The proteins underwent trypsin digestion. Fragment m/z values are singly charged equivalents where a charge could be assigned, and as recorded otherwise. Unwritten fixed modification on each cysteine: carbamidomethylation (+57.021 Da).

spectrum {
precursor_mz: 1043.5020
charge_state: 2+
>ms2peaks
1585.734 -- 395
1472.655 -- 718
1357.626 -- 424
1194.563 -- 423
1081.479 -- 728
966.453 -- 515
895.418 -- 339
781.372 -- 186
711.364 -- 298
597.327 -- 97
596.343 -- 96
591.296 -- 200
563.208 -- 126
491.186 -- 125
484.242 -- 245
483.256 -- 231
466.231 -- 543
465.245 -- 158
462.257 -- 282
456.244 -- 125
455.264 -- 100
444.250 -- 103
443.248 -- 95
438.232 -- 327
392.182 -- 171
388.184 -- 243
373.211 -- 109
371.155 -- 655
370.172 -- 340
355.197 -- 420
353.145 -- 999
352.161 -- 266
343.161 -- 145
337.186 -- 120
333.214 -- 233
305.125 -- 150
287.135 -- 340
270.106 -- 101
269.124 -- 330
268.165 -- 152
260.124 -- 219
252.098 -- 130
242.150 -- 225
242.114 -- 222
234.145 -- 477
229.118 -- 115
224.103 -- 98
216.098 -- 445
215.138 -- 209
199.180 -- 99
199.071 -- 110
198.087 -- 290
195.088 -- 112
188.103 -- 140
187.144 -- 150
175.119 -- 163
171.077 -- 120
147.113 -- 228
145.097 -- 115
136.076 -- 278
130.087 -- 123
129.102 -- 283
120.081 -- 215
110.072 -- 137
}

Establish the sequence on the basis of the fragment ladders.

The uncharged mass of the precursor at m/z 1043.5020 (2+) is 2084.989 Da.

y fragments, read from the C-terminus, starting with one water and one proton (19.018):
y1 147.113: +128.095 = K
y2 234.145: +87.032 = S
y3 333.214: +99.069 = V
y4 462.257: +129.043 = E
y5 591.296: +129.039 = E
y6 781.372: +190.076 = W(+3.99)
y7 895.418: +114.046 = N
y8 966.453: +71.035 = A
y9 1081.479: +115.026 = D
y10 1194.563: +113.084 = L/I
y11 1357.626: +163.063 = Y
y12 1472.655: +115.029 = D
y13 1585.734: +113.079 = L/I
Intact peptide (MH+) less the final y ion: 500.26 = an unread stretch

From the N-terminus, the b series, with one proton (1.007) as its origin:
b2 216.098: +215.091 = a gap that could be N + T, or Q + S
b3 287.135: +71.037 = A
b4 388.184: +101.049 = T

Given the precursor mass, the b ion at 388.184 and the y ion at 1585.734 break bonds that are 113.09 apart: L/I

Sequence with mass gaps: <215.091>ATLLDYLDANW[+3.9949]EEVSK. Leu and Ile weigh the same, so both are written L.

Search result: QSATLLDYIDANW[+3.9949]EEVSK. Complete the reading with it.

Gap 215.091 -> QS (215.091)
Whole peptide: calculated 2084.990 Da, measured 2084.989.

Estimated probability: 90%
Matched peaks: 1081.48 is y9, 1472.66 is y12, 371.16 is b4-NH3, 966.45 is y8, 234.15 is y2, 216.10 is b2, 1357.63 is y11, 1194.56 is y10, 1585.73 is y13, 287.14 is b3, 370.17 is b4-H2O, 895.42 is y7, 269.12 is b3-H2O, 711.36 is b7-H2O, 198.09 is b2-H2O, 129.10 is y1-H2O, 462.26 is y4, 136.08 is immonium Y, 484.24 is b5-NH3, 388.18 is b4, 333.21 is y3, 483.26 is b5-H2O, 147.11 is y1, 242.11 is internal SAT-H2O, 260.12 is internal SAT, 215.14 is internal TL, 591.30 is y5, 781.37 is y6, 392.18 is internal LDY, 187.14 is internal TL-CO, 305.13 is internal NW[+3.9949], 188.10 is a2, 563.21 is internal NW[+3.9949]EE, 491.19 is internal DANW[+3.9949], 130.09 is y1-NH3, 229.12 is internal LD, 199.07 is b2-NH3, 270.11 is b3-NH3, 597.33 is b6-NH3, 596.34 is b6-H2O, 443.25 is internal TLLD